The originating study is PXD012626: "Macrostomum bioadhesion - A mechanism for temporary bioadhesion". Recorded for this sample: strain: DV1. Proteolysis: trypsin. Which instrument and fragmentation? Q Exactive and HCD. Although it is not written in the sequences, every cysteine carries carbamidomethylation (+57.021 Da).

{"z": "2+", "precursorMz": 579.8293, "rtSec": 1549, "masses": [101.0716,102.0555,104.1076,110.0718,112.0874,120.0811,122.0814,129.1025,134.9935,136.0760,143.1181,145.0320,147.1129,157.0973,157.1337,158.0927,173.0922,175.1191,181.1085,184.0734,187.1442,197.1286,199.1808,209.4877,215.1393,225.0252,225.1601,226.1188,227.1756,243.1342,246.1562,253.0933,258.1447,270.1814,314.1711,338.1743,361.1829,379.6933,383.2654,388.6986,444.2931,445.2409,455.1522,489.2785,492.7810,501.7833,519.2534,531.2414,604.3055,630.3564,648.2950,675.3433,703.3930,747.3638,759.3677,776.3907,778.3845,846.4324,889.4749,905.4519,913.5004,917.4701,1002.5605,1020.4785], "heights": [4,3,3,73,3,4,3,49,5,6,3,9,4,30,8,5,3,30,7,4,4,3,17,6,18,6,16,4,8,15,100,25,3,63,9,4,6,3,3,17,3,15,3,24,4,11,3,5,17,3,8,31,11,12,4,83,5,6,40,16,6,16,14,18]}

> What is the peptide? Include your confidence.
1. GVLLTADKDAR (99%)

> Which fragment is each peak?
{"112.09": "imm. R-NH3", "129.10": "a2", "157.10": "b2", "158.09": "y1-NH3", "173.09": "int(TA)", "175.12": "y1", "187.14": "int(LT-CO)", "197.13": "int(LT-H2O)", "199.18": "int(LL-CO)", "215.14": "int(LT)", "227.18": "int(LL)", "246.16": "y2", "270.18": "b3", "338.17": "y6++", "361.18": "y3", "379.69": "y7-H2O++", "383.27": "b4", "388.70": "y7++", "445.24": "y8++", "489.28": "y4", "501.78": "y9++", "604.31": "y5", "675.34": "y6", "759.37": "y7-NH3", "776.39": "y7", "889.47": "y8", "913.50": "b9", "1002.56": "y9"}